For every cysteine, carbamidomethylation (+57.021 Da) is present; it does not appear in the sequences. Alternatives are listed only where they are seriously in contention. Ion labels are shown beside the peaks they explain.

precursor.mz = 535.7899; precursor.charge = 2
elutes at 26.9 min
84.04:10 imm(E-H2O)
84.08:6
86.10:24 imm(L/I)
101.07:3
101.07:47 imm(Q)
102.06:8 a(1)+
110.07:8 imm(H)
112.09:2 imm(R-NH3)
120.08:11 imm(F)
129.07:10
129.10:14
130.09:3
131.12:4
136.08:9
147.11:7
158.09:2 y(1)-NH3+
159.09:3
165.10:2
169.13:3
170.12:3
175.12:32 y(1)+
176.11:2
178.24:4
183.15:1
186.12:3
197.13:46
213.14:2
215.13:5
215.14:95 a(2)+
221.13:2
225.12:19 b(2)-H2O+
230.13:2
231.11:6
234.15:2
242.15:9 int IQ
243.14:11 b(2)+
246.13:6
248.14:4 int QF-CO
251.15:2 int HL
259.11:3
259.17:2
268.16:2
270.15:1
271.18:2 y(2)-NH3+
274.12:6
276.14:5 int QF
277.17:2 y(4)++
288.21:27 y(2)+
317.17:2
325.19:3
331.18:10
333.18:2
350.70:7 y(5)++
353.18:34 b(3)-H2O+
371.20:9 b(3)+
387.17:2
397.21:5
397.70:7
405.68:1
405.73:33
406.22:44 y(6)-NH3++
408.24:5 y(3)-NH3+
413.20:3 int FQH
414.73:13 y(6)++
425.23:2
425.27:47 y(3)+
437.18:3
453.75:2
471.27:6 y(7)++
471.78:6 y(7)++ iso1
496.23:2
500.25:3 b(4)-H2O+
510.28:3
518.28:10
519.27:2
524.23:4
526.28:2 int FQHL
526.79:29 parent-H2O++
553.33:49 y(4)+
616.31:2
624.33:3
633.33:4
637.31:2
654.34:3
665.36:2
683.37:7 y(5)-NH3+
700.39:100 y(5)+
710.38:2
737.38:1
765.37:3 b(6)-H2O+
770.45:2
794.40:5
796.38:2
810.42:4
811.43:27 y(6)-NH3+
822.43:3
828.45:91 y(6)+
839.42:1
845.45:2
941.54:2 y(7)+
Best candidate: EIQFQHLR (prob. 0.99)
Modified residues: none
Calculated monoisotopic mass: 1069.5669 Da
Share of listed intensity explained: 74%
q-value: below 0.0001
Protein match: Lon protease (lon, A0A2M8TTH5)
Protein's organism: Prevotella intermedia
Observed mass: 1069.565 Da

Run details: In terms of species, the sample is from Prevotella intermedia ATCC 25611 = DSM 20706. Sample details: strain: ATCC 25611; medium: brain-heart infusion and tryptic soy broth with hemin, vitamin K and cysteine; time: 24 h growth. Proteins were cut into peptides with trypsin. For these measurements the instrument was Orbitrap Fusion Lumos.